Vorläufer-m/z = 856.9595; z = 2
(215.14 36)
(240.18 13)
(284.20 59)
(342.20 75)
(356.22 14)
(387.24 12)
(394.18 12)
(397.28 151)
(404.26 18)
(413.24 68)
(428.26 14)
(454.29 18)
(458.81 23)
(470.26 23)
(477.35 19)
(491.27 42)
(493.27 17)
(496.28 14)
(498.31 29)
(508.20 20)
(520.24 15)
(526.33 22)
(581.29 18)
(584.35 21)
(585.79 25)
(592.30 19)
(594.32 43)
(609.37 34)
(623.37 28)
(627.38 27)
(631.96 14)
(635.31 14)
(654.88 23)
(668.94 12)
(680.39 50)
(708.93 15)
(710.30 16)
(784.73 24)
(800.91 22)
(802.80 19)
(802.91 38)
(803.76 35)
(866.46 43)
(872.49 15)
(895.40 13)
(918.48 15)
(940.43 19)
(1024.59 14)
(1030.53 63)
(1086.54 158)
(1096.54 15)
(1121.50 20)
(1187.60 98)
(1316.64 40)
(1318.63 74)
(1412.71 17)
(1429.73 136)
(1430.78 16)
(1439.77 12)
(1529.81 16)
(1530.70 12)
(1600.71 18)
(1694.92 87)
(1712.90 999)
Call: IAVLETGYADYLEKK
Match probability: 0.99
Other candidates: n/a
Mass error: +0.7 ppm; Cleavages seen: 8 of 14; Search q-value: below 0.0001; Observed mass: 1711.904 Da; Residues the ladder does not order: I1-V3, G7-Y8, Y11-L12, E13-K15
Peak labels: 284.20: b3 | 397.28: b4 | 404.26: y3 | 413.24: int AVLE | 526.33: b5 | 585.79: y10-NH3++ | 609.37: b6-H2O | 627.38: b6 | 680.39: y5 | 866.46: y7 | 918.48: b9 | 1086.54: y9 | 1187.60: y10 | 1316.64: y11 | 1412.71: y12-NH3 | 1429.73: y12 | 1712.90: p

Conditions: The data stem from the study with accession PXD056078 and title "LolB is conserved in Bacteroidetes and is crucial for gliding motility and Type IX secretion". The sample is from Flavobacterium johnsoniae. The proteins underwent trypsin digestion. Instrument for these spectra: timsTOF Pro.